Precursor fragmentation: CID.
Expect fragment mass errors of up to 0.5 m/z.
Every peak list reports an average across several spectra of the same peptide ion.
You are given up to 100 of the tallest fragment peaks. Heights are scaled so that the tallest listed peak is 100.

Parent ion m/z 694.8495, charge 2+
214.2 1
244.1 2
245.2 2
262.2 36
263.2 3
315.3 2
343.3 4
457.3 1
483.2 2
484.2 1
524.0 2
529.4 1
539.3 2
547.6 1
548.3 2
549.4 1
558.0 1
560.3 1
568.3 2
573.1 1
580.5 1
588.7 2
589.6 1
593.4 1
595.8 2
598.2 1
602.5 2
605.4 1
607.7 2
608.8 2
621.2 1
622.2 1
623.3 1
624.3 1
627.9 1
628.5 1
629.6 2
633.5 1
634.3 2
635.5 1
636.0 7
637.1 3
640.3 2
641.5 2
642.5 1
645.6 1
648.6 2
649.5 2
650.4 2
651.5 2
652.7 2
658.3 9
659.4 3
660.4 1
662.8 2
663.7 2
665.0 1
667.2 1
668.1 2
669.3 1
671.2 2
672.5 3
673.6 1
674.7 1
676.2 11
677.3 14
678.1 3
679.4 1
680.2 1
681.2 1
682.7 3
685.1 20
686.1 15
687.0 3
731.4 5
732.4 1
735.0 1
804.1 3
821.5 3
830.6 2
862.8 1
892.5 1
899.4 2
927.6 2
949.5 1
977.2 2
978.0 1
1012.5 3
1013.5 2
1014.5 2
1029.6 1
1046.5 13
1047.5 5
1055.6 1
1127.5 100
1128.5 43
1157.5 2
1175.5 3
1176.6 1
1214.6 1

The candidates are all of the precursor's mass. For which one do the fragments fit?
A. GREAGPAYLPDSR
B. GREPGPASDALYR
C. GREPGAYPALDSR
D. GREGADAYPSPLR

The answer is C, GREPGAYPALDSR. For the b and y ions, the match counts are 13 for A, 12 for B, 18 for C and 9 for D.

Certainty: 0.99
What each peak is:
262.2: y2+
658.3: y6+
821.5: y7+
1046.5: y10+
524.0: y10++
1175.5: y11+
343.3: b3+
731.4: b7+
1012.5: b10+
1127.5: b11+
315.3: a3+
659.4: y6+ 13C
732.4: b7+ 13C
1013.5: b10+ 13C
1047.5: y10+ 13C
1128.5: b11+ 13C
1176.6: y11+ 13C